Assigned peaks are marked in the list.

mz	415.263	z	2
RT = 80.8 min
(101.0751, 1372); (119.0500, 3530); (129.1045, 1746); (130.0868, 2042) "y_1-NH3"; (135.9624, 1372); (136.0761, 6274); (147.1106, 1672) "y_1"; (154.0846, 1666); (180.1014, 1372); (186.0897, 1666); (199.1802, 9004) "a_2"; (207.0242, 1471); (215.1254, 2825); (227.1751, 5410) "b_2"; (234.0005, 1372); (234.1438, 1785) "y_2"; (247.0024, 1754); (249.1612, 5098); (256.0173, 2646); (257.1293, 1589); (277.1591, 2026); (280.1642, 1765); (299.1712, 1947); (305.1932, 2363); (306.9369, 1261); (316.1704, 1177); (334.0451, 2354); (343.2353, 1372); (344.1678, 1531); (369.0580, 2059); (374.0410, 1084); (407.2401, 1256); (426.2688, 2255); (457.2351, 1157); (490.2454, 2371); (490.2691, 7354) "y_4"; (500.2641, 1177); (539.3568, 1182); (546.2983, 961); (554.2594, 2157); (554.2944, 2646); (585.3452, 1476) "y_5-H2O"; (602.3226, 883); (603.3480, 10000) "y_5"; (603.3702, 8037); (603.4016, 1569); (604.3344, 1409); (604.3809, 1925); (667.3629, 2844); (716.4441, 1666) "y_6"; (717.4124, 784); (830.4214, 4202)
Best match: LLLQQSK
Reliability: 75%

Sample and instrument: This one is from Mus musculus. Conditions of this sample: strain: K562; material: cells; extract: CBP pull-down. Enzyme used for proteolysis: trypsin. Instrument for these spectra: TripleTOF 5600.